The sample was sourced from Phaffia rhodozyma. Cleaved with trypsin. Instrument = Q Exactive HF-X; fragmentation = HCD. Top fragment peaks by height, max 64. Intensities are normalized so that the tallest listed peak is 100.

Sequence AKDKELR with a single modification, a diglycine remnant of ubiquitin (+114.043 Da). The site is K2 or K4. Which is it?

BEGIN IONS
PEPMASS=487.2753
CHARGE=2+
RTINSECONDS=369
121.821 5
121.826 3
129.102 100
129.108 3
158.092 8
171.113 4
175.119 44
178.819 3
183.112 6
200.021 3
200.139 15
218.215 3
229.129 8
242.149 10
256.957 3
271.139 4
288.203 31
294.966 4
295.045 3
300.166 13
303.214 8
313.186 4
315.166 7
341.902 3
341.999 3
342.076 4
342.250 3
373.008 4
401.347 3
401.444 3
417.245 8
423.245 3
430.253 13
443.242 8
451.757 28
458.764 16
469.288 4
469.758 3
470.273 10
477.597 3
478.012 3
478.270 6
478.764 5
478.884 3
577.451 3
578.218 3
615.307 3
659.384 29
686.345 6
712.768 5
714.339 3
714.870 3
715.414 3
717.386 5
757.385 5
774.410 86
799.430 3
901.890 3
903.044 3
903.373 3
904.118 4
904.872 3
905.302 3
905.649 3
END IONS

Result: site K4, AKDK(gg)ELR. K4 accounts for b2 at 200.139, y4 at 659.384 and y5 at 774.410, which K2 cannot do.

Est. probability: 99%
Ions assigned:
158.092	y1-NH3
175.119	y1
183.112	b2-NH3
200.139	b2
288.203	y2
315.166	b3
417.245	y3
443.242	y6-NH3++
451.757	y6++
478.270	precursor-H2O++
478.764	precursor-NH3++
615.307	KDK(gg)E internal
659.384	y4
686.345	b5
757.385	y5-NH3
774.410	y5
799.430	b6